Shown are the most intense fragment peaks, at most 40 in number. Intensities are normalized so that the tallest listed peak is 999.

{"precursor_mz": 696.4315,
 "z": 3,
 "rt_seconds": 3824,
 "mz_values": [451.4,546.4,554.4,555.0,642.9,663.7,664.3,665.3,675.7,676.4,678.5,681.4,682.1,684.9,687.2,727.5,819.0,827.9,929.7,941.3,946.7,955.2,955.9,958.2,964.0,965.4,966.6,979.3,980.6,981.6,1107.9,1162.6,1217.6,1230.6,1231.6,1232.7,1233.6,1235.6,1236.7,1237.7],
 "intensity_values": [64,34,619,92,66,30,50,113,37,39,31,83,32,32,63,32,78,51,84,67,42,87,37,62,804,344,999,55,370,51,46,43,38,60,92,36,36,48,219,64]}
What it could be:
  (+304.21)-RK(+304.21)VDWLTEK(+304.21), probability 0.85
  other, probability 0.15
Mods: a TMTpro tag on the N-terminus, a TMTpro tag on K2 and a TMTpro tag on K9
Chemical formula: C77[13C]21H162N18[15N]6O24
Explained intensity: 25%
Cleavages seen: 3 of 8
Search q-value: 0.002
Fragment ions:
y1 451.4
y3 681.4
y5 980.6
b4 1107.9
b4++ 554.4
b8++ 819.0
y5 13C 981.6

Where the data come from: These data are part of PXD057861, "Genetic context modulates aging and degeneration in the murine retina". The sample was prepared from Mus musculus. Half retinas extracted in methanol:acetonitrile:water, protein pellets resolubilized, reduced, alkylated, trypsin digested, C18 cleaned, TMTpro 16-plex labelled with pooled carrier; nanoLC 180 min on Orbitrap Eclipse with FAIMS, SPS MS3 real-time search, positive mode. Sample details: material: retina; mixed conditions: nine mouse strains at 4, 12 and 18 months, both sexes, plus pooled carrier channel. Digestion of the proteins employed trypsin. For these measurements the instrument was Orbitrap Eclipse and fragmentation was done by CID. Expect fragment mass errors of up to 0.5 m/z.